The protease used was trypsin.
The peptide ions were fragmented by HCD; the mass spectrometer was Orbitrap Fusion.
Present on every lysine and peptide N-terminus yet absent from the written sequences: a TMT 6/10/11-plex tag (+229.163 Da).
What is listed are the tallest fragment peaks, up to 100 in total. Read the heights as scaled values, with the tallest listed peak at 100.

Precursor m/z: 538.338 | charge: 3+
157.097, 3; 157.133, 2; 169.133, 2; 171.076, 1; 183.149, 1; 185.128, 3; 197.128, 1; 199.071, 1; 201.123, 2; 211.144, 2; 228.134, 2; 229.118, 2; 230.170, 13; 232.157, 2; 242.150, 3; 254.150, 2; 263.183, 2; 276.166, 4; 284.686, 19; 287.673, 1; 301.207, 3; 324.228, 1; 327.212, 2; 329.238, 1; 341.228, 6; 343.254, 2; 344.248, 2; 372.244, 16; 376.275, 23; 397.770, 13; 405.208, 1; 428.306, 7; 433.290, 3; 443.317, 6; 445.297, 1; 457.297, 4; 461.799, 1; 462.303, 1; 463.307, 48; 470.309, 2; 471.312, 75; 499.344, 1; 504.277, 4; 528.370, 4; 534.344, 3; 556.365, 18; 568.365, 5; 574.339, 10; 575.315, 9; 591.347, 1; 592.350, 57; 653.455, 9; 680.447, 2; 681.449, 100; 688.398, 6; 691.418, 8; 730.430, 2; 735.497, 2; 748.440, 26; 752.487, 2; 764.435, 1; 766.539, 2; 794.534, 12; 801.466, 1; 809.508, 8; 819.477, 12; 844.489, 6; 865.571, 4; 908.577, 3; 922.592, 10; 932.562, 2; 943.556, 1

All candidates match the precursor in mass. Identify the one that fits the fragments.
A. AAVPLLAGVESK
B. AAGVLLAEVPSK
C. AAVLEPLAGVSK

Final answer: A, AAVPLLAGVESK.

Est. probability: 99%
Matched peaks: 681.449: b5; 471.312: b3; 592.350: y3; 463.307: y2; 748.440: y5; 376.275: y1; 372.244: b2; 230.170: intact tag; 819.477: y6; 794.534: b6; 574.339: y3-18; 922.592: b8; 653.455: a5; 691.418: y4; 443.317: a3; 568.365: b4; 865.571: b7; 242.150: int(LAG); 301.207: b1; 185.128: int(LA); 157.097: int(GV); 766.539: a6; 229.118: int(VE); 201.123: int(VE-28); 730.430: y5-18; 232.157: y2^2+; 157.133: int(LA-28); 228.134: int(AGV); 211.144: int(PL); 344.248: a2; 169.133: int(VP-28); 932.562: y7; 287.673: y3-18^2+; 183.149: int(PL-28); 445.297: y2-18; 324.228: int(PLL); 197.128: int(VP); 801.466: y6-18